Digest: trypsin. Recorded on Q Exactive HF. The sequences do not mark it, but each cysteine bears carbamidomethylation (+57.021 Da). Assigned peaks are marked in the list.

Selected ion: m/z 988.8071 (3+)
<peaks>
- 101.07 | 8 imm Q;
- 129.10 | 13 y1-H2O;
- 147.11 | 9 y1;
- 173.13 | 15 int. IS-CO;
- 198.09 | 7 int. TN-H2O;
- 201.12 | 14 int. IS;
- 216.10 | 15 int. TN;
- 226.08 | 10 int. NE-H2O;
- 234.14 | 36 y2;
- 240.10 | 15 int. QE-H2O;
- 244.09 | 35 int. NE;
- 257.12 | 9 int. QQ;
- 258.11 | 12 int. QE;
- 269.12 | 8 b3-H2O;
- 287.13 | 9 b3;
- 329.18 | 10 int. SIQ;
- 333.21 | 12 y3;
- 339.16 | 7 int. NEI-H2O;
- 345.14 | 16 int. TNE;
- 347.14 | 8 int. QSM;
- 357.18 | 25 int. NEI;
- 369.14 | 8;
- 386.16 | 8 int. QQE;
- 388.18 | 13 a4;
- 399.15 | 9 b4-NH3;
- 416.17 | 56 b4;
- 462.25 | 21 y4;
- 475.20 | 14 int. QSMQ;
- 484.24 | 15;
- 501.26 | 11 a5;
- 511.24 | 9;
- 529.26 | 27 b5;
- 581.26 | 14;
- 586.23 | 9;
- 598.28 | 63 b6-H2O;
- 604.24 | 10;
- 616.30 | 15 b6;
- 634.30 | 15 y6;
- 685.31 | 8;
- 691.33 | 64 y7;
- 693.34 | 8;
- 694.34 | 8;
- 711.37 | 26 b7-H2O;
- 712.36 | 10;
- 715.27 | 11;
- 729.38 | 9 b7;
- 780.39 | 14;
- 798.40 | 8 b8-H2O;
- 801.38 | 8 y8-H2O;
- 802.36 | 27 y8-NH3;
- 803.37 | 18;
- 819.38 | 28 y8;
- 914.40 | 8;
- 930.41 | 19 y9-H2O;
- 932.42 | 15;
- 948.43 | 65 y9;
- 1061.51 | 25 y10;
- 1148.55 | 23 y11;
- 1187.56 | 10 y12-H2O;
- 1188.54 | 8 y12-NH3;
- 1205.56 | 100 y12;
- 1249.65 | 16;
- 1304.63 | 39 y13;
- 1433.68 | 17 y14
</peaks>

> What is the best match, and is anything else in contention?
{"ATNEISISIQSMQQEVGSIEQGGDEVSK": "99%"}